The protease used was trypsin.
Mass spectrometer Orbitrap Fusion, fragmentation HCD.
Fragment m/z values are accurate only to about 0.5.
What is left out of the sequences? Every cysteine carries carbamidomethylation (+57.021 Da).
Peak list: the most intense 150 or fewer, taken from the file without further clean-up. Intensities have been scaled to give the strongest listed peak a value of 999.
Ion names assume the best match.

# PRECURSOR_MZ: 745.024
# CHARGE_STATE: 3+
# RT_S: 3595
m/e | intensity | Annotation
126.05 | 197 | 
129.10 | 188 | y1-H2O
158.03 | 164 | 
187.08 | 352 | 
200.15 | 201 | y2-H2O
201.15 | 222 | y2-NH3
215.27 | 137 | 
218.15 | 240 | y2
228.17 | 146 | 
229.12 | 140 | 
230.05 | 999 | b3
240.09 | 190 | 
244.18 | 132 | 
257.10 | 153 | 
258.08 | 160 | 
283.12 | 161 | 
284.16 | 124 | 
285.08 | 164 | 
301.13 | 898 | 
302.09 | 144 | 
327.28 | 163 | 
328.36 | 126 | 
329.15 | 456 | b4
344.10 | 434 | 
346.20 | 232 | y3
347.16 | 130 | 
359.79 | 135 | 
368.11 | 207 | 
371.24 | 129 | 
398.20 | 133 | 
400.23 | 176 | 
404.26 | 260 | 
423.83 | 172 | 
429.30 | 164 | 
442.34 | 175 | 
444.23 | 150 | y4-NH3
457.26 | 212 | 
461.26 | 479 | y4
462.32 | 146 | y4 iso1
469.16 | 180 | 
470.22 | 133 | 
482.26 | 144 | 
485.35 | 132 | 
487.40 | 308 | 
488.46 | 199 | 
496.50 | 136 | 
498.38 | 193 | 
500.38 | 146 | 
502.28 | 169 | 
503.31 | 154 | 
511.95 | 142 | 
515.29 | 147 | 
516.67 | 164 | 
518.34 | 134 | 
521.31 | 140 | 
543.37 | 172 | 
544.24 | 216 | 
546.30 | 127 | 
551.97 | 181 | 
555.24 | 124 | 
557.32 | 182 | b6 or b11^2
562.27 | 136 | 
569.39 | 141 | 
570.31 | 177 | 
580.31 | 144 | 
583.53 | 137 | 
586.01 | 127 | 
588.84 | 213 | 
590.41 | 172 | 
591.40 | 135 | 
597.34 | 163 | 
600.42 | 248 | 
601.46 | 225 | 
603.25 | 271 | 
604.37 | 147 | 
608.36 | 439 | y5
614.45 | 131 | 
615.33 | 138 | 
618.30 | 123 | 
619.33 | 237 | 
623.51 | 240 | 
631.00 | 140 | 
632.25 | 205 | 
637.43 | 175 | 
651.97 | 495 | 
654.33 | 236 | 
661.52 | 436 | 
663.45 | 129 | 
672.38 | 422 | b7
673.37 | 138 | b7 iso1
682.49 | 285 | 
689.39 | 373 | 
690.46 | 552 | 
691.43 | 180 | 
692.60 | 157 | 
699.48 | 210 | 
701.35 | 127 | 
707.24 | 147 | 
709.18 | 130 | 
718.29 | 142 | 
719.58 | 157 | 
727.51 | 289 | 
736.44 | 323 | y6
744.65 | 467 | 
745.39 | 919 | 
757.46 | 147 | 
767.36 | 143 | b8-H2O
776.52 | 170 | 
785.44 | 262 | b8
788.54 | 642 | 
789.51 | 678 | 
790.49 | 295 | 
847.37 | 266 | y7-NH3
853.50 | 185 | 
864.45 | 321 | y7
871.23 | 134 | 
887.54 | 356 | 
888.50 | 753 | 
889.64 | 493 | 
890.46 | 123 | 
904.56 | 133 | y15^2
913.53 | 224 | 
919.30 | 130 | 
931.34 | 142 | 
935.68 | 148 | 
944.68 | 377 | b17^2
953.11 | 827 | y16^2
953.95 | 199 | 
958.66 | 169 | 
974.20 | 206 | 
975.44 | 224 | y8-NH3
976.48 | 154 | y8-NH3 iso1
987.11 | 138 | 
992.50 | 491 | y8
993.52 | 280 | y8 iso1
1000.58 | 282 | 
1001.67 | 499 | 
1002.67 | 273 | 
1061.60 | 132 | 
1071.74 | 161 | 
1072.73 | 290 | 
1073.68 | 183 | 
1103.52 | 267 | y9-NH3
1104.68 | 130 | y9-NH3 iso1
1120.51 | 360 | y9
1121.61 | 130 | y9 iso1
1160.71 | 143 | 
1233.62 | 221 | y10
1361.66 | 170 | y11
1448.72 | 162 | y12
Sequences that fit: {"GGDVPMDLSQLQQQQFDQAK": 0.99}
Modifications: none
Formula: C94H149N27O34S
Backbone bonds with an ion: 15 of 19
Stretches of unproven order: G1-D3, M6-D7, A19-K20